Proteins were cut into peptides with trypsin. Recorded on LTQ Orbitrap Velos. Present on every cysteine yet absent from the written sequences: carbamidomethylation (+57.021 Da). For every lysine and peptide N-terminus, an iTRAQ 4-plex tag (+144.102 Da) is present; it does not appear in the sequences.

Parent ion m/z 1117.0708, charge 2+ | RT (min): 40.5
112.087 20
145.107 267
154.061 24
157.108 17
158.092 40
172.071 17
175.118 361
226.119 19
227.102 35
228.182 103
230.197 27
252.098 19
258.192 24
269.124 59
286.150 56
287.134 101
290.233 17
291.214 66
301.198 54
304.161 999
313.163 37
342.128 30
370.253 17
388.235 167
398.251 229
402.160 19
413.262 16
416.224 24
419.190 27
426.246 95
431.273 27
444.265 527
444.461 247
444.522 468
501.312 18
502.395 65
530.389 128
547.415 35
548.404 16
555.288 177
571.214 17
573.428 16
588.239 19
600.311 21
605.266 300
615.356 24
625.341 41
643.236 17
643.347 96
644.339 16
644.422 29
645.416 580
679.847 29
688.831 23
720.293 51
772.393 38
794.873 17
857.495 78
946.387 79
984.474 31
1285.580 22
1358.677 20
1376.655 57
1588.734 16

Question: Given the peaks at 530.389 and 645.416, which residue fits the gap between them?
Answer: Gap 115.027: aspartate (D), residue mass 115.027.

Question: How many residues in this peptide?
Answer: Residues: 15.

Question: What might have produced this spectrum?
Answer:
1. IKDPDASKPEDWDER	99%

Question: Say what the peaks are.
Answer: 112.087 = immonium R-17 | 145.107 = tag ion | 157.108 = y1-18 | 158.092 = y1-17 | 175.118 = y1 | 227.102 = internal PE | 230.197 = a1 | 258.192 = b1 | 286.150 = y2-18 | 287.134 = y2-17 | 304.161 = y2 | 342.128 = internal PED | 370.253 = internal KP | 388.235 = internal KD | 402.160 = y3-17 | 413.262 = internal ASK-18 | 419.190 = y3 | 431.273 = internal ASK | 502.395 = a2 | 530.389 = b2 | 588.239 = y4-17 | 600.311 = internal KDPD | 605.266 = y4 | 643.236 = internal PEDWD | 643.347 = internal PDASK | 645.416 = b3 | 688.831 = y10^2 | 720.293 = y5 | 794.873 = y12^2 | 857.495 = b5 | 946.387 = y7 | 1376.655 = y10 | 1588.734 = y12

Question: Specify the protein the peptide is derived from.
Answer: Calreticulin (CALR, P27797), residues 208 to 222.

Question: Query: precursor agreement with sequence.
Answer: Referenced to the computed m/z of 1117.0767, the error is -5.3 ppm.